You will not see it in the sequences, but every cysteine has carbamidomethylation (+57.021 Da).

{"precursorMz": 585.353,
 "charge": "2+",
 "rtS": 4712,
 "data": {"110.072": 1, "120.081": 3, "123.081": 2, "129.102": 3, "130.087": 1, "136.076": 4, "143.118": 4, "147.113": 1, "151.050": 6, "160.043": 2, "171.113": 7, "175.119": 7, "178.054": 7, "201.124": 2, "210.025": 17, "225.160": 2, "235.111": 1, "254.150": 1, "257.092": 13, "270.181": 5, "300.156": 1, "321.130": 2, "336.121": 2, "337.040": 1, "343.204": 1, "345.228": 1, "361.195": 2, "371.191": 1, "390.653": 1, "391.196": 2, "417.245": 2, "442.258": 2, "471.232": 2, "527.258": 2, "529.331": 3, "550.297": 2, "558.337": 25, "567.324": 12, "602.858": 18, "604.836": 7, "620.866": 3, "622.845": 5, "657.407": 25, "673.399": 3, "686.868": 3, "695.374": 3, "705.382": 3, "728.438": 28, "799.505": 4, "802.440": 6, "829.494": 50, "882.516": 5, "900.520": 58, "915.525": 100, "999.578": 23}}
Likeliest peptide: AVVATAVGNVLR, probability 99%
Modified residues: none
Molecular formula: C51H92N16O15
Calculated monoisotopic mass: 1168.6928 Da
Bonds covered: 8 of 11
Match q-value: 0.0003
Protein: DUF676 domain-containing protein (CHLRE_05g233850v5, A0A2K3DRS6)
Residues: 922-933
Organism: Chlamydomonas reinhardtii
Neutral mass: 1168.691 Da
Order taken from the database: A1-V2, G8-V10
Peak labels:
143.118	a2
171.113	b2
175.119	y1
270.181	b3
442.258	b5
558.337	y5
657.407	y6
728.438	y7
829.494	y8
882.516	b10
900.520	y9
999.578	y10

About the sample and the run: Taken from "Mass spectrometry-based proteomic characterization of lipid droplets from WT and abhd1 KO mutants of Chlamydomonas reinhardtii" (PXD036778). Organism: Chlamydomonas reinhardtii. Lipid droplets were isolated from nitrogen-starved Chlamydomonas reinhardtii wild type and two abhd1 insertional knockout mutants. Label-free proteomics compares the LD protein composition between the mutants and wild type, with three replicates each. The sample: material: isolated lipid droplets; treatment: nitrogen starvation; genotype: abhd1-1 knockout. Proteins were subjected to digestion with trypsin. Instrument used: Q Exactive HF.